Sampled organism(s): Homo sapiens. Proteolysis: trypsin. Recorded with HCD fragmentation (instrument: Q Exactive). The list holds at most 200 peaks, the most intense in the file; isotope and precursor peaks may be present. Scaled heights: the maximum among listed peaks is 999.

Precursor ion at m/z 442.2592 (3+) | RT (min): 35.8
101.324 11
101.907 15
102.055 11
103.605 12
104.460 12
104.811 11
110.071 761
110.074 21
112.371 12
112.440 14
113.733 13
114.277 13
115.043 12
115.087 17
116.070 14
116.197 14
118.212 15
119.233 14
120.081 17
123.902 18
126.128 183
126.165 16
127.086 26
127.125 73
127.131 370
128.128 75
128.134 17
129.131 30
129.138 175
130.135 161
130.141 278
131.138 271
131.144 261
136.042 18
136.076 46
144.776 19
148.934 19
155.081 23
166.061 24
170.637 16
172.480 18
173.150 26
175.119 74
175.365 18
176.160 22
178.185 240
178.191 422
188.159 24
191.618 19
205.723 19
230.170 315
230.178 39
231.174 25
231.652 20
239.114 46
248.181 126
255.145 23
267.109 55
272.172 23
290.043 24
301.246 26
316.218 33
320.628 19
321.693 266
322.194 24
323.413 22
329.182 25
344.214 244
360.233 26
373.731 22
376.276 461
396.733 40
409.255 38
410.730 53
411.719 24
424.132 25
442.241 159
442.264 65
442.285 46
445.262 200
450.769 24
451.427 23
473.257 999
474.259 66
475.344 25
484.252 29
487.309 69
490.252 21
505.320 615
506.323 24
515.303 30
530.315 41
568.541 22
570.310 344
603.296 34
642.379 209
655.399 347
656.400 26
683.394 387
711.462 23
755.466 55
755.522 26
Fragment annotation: immonium E = 102.06 | immonium H = 110.07 | reporter = 126.13 | reporter = 127.13 | reporter = 127.13 | reporter = 128.13 | reporter = 128.13 | reporter = 129.13 | reporter = 129.14 | reporter = 130.14 | reporter = 130.14 | reporter = 131.14 | reporter = 131.14 | whole tag = 230.17 | whole tag isotope = 231.17 | int(HE-CO) = 239.11 | int(HE) = 267.11 | a(1) = 316.22 | y(3)++ = 321.69 | y(3)++ isotope = 322.19 | b(1) = 344.21 | y(1) = 376.28 | b(5)++ = 410.73 | a(2) = 445.26 | b(2) = 473.26 | b(2) isotope = 474.26 | y(2)-H2O = 487.31 | y(2) = 505.32 | y(2) isotope = 506.32 | b(3) = 570.31 | y(3) = 642.38 | a(4) = 655.40 | a(4) isotope = 656.40 | b(4) = 683.39 | y(4) = 755.47
Top hit: [+229.1629]-NEPLHEK[+229.1629] (98%)
Modifications: a TMT 6/10/11-plex tag on the N-terminus and a TMT 6/10/11-plex tag on K7
Theoretical neutral mass: 1323.7552 Da
Cleavages seen: 6 of 6
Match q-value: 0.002
Neutral mass: 1323.756 Da
Residues whose order the peaks leave open: none